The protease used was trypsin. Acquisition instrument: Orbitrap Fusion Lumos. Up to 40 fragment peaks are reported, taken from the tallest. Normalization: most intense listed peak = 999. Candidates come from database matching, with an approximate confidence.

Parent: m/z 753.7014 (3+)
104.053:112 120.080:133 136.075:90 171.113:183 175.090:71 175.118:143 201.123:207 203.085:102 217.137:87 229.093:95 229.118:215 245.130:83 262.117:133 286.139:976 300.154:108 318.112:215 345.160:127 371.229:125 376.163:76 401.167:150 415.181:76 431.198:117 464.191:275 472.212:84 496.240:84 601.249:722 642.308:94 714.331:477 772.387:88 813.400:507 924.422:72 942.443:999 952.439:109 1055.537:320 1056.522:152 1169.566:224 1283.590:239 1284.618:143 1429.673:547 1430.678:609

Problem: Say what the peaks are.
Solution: 104.05: imm(M) | 120.08: imm(F) | 171.11: b2 | 175.09: internal AM-CO | 175.12: y1 | 201.12: internal DL-CO | 203.09: internal AM | 217.14: internal MI-CO | 229.09: internal NN | 229.12: internal DL | 245.13: internal MI | 262.12: internal FN | 286.14: b3 | 300.15: internal LDA | 318.11: internal DAM | 376.16: internal FNN | 401.17: internal GDLD | 415.18: internal DLDA | 464.19: y3 | 496.24: b5-H2O | 601.25: y4 | 642.31: y10++ | 714.33: y5 | 772.39: y12++ | 813.40: y6 | 942.44: y7 | 1169.57: y9 | 1429.67: b13-NH3 | 1430.68: y11

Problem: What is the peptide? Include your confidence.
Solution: LGDLDAMIFNNIEVLHC[+57.0215]ER
P(correct): 0.99
Competing matches: none

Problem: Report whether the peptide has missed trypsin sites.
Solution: Missed sites: 0.

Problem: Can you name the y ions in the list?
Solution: y1, y3, y4, y5, y6, y7, y9, y10, y11 and y12.

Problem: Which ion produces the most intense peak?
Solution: m/z 942.443 is y7: the last 7 residues (EVLHCER), charge 1+.

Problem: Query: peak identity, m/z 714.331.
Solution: It is y5 at m/z 714.331: the last 5 residues (LHCER), charge 1+.